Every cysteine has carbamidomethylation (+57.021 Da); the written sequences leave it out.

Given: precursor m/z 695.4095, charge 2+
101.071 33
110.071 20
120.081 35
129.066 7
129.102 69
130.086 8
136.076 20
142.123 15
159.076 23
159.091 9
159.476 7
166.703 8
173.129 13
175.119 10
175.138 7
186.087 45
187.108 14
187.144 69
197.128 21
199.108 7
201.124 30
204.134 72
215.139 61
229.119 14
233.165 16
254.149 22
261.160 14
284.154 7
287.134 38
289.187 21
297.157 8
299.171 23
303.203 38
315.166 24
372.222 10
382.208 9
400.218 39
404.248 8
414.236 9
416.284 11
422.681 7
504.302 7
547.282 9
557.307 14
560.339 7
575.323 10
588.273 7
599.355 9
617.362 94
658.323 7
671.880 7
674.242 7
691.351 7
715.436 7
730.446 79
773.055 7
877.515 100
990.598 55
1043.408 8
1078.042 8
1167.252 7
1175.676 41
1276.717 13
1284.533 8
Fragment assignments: y2 = 204.134; y3 = 303.203; y4 = 416.284; y6 = 560.339; y7 = 617.362; y8 = 730.446; y9 = 877.515; y10 = 990.598; y12 = 1175.676; y13 = 1276.717; b2 = 215.139; b4 = 400.218; y2-NH3 = 187.108; y7-H2O = 599.355; b2-H2O = 197.128; b3-H2O = 254.149; b4-H2O = 382.208; a2 = 187.144; a4 = 372.222; int(TG) = 159.076; int(SI-CO) = 173.129; int(GQ) = 186.087; int(SI) = 201.124; int(LF-CO) = 233.165; int(LF) = 261.160; int(TGQ) = 287.134; int(GQL) = 299.171; int(LGGS) = 315.166; imm(Q) = 101.071; imm(F) = 120.081
Best match: LTGQLFLGGSIVKG, high
Modifications: none
Calculated mass: 1388.8028 Da
Precursor mass error: +1.2 ppm
Share of listed intensity explained: 73%
Source protein: Methanethiol oxidase (SELENBP1, Q13228)
Taxon: Homo sapiens

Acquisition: Taxon: Homo sapiens. Conditions of this sample: clinical group: histologically normal; time: adult; material: liver; extract: SDS-PAGE gel protein fractionation; method: gel fractionation, LTQ Orbitrap Velos; fraction: 19. Fragmentation used: HCD.